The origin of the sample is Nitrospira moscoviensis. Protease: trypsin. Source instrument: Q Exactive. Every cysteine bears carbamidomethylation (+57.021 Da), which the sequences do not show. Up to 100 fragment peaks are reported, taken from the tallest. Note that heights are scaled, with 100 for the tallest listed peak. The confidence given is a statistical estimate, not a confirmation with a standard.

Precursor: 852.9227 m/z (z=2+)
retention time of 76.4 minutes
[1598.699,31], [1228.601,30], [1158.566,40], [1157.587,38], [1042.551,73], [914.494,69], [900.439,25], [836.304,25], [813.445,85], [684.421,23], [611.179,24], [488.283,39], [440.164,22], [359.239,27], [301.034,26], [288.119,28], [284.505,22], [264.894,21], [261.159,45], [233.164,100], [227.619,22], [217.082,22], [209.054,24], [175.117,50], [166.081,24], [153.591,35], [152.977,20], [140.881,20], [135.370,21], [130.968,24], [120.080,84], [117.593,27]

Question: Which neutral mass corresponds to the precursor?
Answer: 1703.831 Da, obtained as 2 × (m/z − 1.00728).

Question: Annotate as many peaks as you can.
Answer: y1+ +R 175.117, y3+ +LA 359.239, y4+ +E 488.283, y7+ +PID 813.445, y8+ +T 914.494, y10+ +GA 1042.551, y11+ +D 1157.587, y12+ +A 1228.601, b2+ +LF 261.159, a2+ 233.164, TD internal 217.082, TDA internal 288.119, immonium F 120.080

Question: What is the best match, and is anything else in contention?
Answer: LFTDADGATPIDELAR (high)

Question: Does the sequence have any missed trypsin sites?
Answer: None were missed.

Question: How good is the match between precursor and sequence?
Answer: Referenced to the computed m/z of 852.9256, the error is -3.4 ppm.

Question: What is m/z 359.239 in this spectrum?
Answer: The signal at m/z 359.239 is annotated y3+: the last 3 residues (LAR), charge 1+.

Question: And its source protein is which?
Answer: dolichyl-phosphate beta-glucosyltransferase (NITMOv2_3681, A0A0K2GGI2), residues 98 to 113.